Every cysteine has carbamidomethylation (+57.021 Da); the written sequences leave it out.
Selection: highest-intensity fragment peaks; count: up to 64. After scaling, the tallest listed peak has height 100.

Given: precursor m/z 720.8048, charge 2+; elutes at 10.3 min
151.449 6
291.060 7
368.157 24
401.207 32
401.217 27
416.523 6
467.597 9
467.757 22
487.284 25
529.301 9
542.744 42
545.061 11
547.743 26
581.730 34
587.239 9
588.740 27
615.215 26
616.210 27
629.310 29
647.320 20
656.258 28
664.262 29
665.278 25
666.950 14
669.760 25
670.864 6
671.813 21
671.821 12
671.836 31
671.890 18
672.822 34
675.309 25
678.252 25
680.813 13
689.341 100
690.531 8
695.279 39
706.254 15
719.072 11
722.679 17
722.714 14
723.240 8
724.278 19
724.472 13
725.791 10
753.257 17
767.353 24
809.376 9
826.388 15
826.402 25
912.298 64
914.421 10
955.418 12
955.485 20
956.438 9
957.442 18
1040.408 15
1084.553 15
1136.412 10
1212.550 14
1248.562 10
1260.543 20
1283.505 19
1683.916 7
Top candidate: LY[Phospho]EEHCKPER
Match confidence: firm, 99%
Alternatives: none close
Chemical formula: C58H90N17O22PS
Error: +3.2 ppm
Intensity explained: 28%
Backbone bonds with an ion: 6 of 9
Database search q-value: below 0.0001
Protein match: T-box transcription factor TBX2 (TBX2, Q13207)
Position in protein: 306-315
Protein's organism: Homo sapiens
Measured neutral mass: 1439.595 Da
Peak labels:
401.217	y3
529.301	y4
542.744	y8++
615.215	b4
664.262	y9++
671.813	p-H3PO4++
689.341	y5
809.376	y6-NH3
826.402	y6
912.298	b6
1040.408	b7

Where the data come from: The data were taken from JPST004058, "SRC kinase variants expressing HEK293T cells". Derived from Homo sapiens. Conditions of this sample: strain: HEK293T; material: cell lysate; extract: TiO2 phosphopeptide enrichment. Digestion: trypsin.